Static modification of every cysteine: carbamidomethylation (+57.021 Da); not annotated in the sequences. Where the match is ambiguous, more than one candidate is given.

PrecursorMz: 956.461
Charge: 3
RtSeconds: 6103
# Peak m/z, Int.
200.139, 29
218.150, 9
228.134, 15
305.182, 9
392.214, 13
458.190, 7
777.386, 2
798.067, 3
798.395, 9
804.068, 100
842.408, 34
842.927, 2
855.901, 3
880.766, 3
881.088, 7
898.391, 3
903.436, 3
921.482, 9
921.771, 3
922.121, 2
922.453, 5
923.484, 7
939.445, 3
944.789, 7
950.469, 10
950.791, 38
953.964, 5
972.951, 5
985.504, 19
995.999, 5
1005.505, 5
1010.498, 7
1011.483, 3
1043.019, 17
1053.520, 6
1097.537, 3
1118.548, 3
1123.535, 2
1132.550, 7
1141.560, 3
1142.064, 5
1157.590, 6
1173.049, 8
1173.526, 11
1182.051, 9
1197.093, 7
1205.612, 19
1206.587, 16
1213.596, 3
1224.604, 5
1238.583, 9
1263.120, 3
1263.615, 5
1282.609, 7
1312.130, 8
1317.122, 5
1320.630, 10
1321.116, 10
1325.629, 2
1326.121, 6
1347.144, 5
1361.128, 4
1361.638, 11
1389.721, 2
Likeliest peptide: NLDDPIDDERLREEFSPYGTISSAK (99%)
Mods: none
Formula: C123H191N33O46
Share of listed intensity explained: 59%
From protein: Polyadenylate-binding protein (NEMVEDRAFT_v1g230864, A7SSV8)
Location: 303-327
Precursor neutral mass: 2866.361 Da
Order not shown by the fragments: N1-L2, P5-D7, E9-R10, L11-E14, P17-T20
Peak labels: a2 at 200.139, y2 at 218.150, b2 at 228.134, y3 at 305.182, y4 at 392.214, b4 at 458.190, y14-18^2 at 777.386, y22^3 at 842.408, y15^2 at 842.927, b14^2 at 855.901, b8 at 898.391, y9 at 923.484, precursor-18^3 at 950.469, precursor-17^3 at 950.791, b16^2 at 972.951, y17^2 at 985.504, y10 at 1010.498, y18^2 at 1043.019, y11 at 1157.590, b20-18^2 at 1173.049, b20-17^2 at 1173.526, b20^2 at 1182.051, y21-17^2 at 1197.093, y21^2 at 1205.612, b21^2 at 1238.583, y22^2 at 1263.120, y22^2 isotope at 1263.615, y23-17^2 at 1312.130, b23-17^2 at 1317.122, y23^2 at 1320.630, b23^2 at 1325.629, b23^2 isotope at 1326.121, b24^2 at 1361.128, b24^2 isotope at 1361.638

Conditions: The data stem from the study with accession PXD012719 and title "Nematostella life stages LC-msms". Organism: Nematostella vectensis. The digest was prepared with trypsin. Precursors were fragmented using HCD; instrument: Q Exactive.